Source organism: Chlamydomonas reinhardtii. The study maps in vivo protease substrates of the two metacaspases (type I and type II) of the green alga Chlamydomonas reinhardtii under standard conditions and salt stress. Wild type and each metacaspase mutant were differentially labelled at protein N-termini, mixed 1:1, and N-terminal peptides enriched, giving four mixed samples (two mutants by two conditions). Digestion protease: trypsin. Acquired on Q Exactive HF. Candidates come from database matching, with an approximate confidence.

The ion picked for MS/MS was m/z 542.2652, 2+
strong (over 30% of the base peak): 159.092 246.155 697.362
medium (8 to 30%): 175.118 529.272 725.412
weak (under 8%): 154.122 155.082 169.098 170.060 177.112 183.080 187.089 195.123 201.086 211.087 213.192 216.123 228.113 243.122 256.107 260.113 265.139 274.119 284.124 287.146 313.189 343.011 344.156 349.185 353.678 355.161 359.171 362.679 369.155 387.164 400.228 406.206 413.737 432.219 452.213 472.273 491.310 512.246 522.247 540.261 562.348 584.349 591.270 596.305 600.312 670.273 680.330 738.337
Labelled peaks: 159.092 = immonium W; 169.098 = internal PA; 175.118 = y1+; 201.086 = b2+; 246.155 = y2+; 256.107 = internal SW-H2O; 265.139 = y5++; 274.119 = internal SW; 284.124 = internal PAD; 344.156 = y3-NH3+; 349.185 = y7++; 355.161 = internal APAD; 359.171 = a3+; 369.155 = b3-H2O+; 387.164 = b3+; 432.219 = y4+; 452.213 = internal PAPAD; 512.246 = y5-NH3+; 529.272 = y5+; 600.312 = y6+; 680.330 = y7-NH3+; 697.362 = y7+
Matches: {"(ac)-ASWPAPADAR": "almost certain, 99%"}
PTMs: acetylation on the N-terminus | Formula: C48H70N14O15 | Error: +1.2 ppm | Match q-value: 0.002 | Measured neutral mass: 1082.516 Da